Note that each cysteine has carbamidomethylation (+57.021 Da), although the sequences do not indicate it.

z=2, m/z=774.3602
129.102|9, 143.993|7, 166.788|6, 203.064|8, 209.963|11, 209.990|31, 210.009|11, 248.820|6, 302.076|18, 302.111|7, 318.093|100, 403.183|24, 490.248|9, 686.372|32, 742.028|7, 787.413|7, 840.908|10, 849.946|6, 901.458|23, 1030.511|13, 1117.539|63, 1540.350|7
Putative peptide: SDDISENTPVDEVK
Confidence in the match: confident, 99%
Theoretical neutral mass: 1546.6999 Da
Share of listed intensity explained: 63%
Bond coverage: 8 of 13
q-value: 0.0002
Marked peaks: 129.102: y1-H2O | 203.064: b2 | 318.093: b3 | 490.248: y4 | 686.372: y6 | 787.413: y7 | 901.458: y8 | 1030.511: y9 | 1117.539: y10

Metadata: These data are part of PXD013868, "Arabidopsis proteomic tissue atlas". Sample from Arabidopsis thaliana. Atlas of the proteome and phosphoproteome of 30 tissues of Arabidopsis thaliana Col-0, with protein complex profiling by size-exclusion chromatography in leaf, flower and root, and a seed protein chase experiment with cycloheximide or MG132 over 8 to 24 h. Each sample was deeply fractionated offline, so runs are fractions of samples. Conditions of this sample: strain: Columbia-0; genotype: wild type. Enzyme used for proteolysis: trypsin. The mass spectrometer used was Q Exactive HF, with HCD as the fragmentation method.